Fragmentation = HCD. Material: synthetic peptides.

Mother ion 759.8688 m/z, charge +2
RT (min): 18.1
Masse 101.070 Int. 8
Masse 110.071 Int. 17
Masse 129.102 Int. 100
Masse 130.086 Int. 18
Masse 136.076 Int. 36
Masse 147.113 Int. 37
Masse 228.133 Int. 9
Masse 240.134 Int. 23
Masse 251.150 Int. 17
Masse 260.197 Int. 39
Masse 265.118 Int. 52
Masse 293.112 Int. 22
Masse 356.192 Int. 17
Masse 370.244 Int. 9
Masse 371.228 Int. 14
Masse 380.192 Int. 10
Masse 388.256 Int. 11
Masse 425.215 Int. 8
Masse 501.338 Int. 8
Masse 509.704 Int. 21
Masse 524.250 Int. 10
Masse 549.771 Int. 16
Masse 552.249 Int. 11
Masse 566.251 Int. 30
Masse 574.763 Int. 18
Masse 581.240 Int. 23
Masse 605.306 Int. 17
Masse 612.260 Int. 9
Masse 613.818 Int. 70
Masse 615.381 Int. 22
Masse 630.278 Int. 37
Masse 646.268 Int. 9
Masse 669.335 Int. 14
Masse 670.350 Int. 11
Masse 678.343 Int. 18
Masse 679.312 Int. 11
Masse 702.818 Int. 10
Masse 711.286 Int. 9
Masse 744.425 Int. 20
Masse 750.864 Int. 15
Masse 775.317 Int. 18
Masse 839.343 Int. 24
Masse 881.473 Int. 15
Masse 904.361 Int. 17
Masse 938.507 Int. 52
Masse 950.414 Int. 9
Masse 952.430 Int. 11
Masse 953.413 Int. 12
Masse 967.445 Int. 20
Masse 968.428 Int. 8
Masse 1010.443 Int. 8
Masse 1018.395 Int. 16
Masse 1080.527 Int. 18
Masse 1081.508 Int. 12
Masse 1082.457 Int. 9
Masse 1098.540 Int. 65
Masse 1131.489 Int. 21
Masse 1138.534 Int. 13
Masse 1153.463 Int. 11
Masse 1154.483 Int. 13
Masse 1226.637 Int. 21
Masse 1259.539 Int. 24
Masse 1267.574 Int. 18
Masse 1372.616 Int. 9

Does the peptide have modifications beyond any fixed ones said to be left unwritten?
Yes - carbamidomethylation on C4.

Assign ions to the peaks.
y1 147.113
y2 260.197
y3 388.256
y4 501.338
y5 615.381
y6 744.425
y7 881.473
y8 938.507
y9 1098.540
y9++ 549.771
y10 1226.637
y10++ 613.818
y11++ 678.343
b2 293.112
b4 581.240
b6 775.317
b7 904.361
b8 1018.395
b8++ 509.704
b9 1131.489
b9++ 566.251
b10 1259.539
b10++ 630.278
b11 1372.616
y1-H2O 129.102
y1-NH3 130.086
y3-H2O 370.244
y3-NH3 371.228
y9-H2O 1080.527
y9-NH3 1081.508
y10-NH3++ 605.306
y11-H2O++ 669.335
a2 265.118
precursor-H2O++ 750.864
internal NL 228.133
internal NLQ 356.192
imm. Q 101.070
imm. H 110.071
imm. Y 136.076

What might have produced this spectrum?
{"YEKC[Carbamidomethyl]GHENLQLK": "almost certain"}
Probable second peptide in the scan: IHEKEEEFEATR/2 at m/z 759.36, with b2 251.150, b3 380.192, y8 1010.443, y9 1138.534, y10 1267.574